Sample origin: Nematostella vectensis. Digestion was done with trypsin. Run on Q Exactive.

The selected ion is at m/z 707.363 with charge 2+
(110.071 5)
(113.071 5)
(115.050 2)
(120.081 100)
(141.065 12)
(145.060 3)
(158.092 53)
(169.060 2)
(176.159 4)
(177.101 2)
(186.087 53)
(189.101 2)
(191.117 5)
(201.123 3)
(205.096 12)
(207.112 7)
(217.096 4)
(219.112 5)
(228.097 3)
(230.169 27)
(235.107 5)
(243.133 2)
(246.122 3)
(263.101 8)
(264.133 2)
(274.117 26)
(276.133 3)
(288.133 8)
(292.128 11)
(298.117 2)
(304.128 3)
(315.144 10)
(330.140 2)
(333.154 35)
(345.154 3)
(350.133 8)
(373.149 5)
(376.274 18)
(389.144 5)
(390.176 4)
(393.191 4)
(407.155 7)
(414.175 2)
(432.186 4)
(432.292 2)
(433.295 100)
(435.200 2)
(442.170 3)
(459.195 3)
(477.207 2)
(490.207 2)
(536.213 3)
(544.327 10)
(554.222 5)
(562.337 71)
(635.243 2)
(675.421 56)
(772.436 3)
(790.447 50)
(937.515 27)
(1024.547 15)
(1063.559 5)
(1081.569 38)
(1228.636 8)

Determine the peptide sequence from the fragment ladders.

Precursor (2+) at m/z 707.363: neutral mass 1412.711 Da.

Reading the y ions from the C-terminus, with water plus a proton (19.018) as the start:
y1 376.274: +357.256 = K(+229.16)
y2 433.295: +57.021 = G
y3 562.337: +129.042 = E
y4 675.421: +113.084 = L/I
y5 790.447: +115.026 = D
y6 937.515: +147.068 = F
y7 1024.547: +87.032 = S
y8 1081.569: +57.022 = G
y9 1228.636: +147.067 = F
Step from the last y ion to MH+: 185.08 = a gap consistent with A + N, or G + Q

b series from the N-terminal end, starting value H+ (1.007):
b2 186.087: +185.080 = a gap consistent with A + N, or G + Q
b3 333.154: +147.067 = F
b4 390.176: +57.022 = G
b5 477.207: +87.031 = S

The steps fix (185.080 Da)FGSFDLEGK[+229.1629], where a mass stands for residues that they leave open. Read L as L or I.

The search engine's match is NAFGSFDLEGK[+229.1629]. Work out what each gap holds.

185.080 = NA (calculated 185.080)
Calculated mass 1412.714 Da; observed 1412.711 Da.

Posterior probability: 99%
Matched peaks: 120.081 = imm(F), 145.060 = int. GS, 158.092 = a2, 169.060 = b2-NH3, 177.101 = int. FG-CO, 186.087 = b2, 191.117 = int. AF-CO, 205.096 = int. FG, 207.112 = int. SF-CO, 217.096 = int. SF-H2O, 219.112 = int. AF, 230.169 = tag ion, 235.107 = int. SF, 243.133 = int. LE, 263.101 = int. FD, 274.117 = int. FGS-H2O, 276.133 = int. AFG, 292.128 = int. FGS, 315.144 = b3-H2O, 333.154 = b3, 350.133 = int. SFD, 373.149 = b4-NH3, 376.274 = y1, 390.176 = b4, 407.155 = int. GSFD, 433.295 = y2, 459.195 = b5-H2O, 477.207 = b5, 544.327 = y3-H2O, 562.337 = y3, 675.421 = y4, 772.436 = y5-H2O, 790.447 = y5, 937.515 = y6, 1024.547 = y7, 1063.559 = y8-H2O, 1081.569 = y8, 1228.636 = y9